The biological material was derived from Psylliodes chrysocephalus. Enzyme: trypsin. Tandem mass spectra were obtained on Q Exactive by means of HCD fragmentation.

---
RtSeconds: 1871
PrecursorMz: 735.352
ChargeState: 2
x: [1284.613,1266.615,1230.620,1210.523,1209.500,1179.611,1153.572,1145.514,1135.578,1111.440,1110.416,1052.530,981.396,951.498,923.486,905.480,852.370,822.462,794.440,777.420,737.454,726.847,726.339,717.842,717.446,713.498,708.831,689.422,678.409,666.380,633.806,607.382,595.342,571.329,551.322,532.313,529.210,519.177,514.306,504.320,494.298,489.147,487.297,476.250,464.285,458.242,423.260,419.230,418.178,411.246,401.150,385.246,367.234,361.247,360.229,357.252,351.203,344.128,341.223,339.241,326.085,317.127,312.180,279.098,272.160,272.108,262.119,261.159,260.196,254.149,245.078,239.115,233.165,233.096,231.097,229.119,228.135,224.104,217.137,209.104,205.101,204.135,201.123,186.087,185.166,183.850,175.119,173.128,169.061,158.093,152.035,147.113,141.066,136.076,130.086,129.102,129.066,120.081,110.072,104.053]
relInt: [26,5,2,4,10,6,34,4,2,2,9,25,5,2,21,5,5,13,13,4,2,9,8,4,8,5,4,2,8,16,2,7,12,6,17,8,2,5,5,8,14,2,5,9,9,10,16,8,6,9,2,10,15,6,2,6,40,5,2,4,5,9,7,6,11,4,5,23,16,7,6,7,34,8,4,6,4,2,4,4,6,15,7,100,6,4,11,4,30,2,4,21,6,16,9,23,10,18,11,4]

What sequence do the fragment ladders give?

Taking the precursor at m/z 735.352 with its charge of 2+, we get a neutral mass of 1468.689 Da.

y ladder from the C-terminus, baseline water + proton = 19.018:
y1 147.113: +128.095 = K
y2 260.196: +113.083 = L/I
y3 423.260: +163.064 = Y
y4 494.298: +71.038 = A
y5 595.342: +101.044 = T
y6 666.380: +71.038 = A
y7 794.440: +128.060 = Q
y8 923.486: +129.046 = E
y9 1052.530: +129.044 = E
y10 1153.572: +101.042 = T
y11 1284.613: +131.041 = M
Step from the last y ion to MH+: 185.08 = a gap (could be A + N, or G + Q, in either order)

Here is the b series, read from the N-terminus and starting from a proton (1.007):
b2 186.087: +185.080 = a gap (could be A + N, or G + Q, in either order)
b3 317.127: +131.040 = M
b4 418.178: +101.051 = T

Together the steps give {185.080}MTEEQATAYLK, with each open stretch written as its mass. Mass does not tell L from I, so L stands for either.

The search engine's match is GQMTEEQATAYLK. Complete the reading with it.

185.080 = GQ (calculated 185.080)
Total: 1468.687 Da calculated, 1468.689 Da from the precursor.

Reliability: firm, 99%
Matched peaks: b2 (186.087); y10 (1153.572); b2-NH3 (169.061); y11 (1284.613); y9 (1052.530); y1-H2O (129.102); y8 (923.486); y1 (147.113); y6 (666.380); immonium Y (136.076); y3 (423.260); y2 (260.196); y4 (494.298); y7 (794.440); y5 (595.342); b3 (317.127); y1-NH3 (130.086); parent-NH3^2 (726.847); MT internal (233.096); parent-H2O^2 (726.339); MT-CO internal (205.101); b4 (418.178); y8-H2O (905.480); y11-H2O (1266.615); y7-NH3 (777.420); immonium M (104.053); TE internal (231.097); y10-H2O (1135.578); b5-H2O (529.210); a2 (158.093); y11-H2O^2 (633.806); b4-NH3 (401.150)